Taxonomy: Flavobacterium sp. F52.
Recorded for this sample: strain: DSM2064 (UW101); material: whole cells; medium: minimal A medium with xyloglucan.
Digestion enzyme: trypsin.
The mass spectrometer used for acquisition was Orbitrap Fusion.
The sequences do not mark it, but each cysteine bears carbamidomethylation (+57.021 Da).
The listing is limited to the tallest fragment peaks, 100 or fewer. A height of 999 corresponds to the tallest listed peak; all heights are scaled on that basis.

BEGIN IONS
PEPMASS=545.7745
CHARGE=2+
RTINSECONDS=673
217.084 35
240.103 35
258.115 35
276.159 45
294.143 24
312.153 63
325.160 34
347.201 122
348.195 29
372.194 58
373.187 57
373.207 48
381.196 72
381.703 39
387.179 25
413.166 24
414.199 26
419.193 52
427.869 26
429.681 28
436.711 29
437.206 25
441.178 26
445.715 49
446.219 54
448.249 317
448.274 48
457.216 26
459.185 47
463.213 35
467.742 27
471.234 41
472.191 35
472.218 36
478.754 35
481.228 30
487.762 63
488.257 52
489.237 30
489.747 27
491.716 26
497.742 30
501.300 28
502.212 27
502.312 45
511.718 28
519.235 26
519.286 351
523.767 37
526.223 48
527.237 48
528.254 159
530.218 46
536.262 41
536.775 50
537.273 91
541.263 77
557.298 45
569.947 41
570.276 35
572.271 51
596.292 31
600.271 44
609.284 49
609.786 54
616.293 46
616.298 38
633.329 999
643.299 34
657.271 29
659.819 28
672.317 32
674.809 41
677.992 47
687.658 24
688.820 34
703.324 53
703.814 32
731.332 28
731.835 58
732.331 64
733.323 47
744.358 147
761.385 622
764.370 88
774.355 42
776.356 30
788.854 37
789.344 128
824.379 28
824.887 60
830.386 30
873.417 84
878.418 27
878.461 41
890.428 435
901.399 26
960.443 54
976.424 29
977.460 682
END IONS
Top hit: ISEQNATATR
How sure: confident
Modifications: none | Precursor error: -6.4 ppm | Share of listed intensity explained: 57% | Bond coverage: 7 of 9 | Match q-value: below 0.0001
Annotated peaks: 347.201 y3; 448.249 y4; 519.286 y5; 633.329 y6; 761.385 y7; 381.196 y7(2+); 890.428 y8; 445.715 y8(2+); 977.460 y9; 489.237 y9(2+); 572.271 b5; 643.299 b6; 744.358 b7; 616.298 y6-NH3; 372.194 y7-H2O(2+); 873.417 y8-NH3; 436.711 y8-H2O(2+); 437.206 y8-NH3(2+); 960.443 y9-NH3; 312.153 b3-H2O; 536.775 precursor-H2O(2+); 446.219 y8(2+) iso1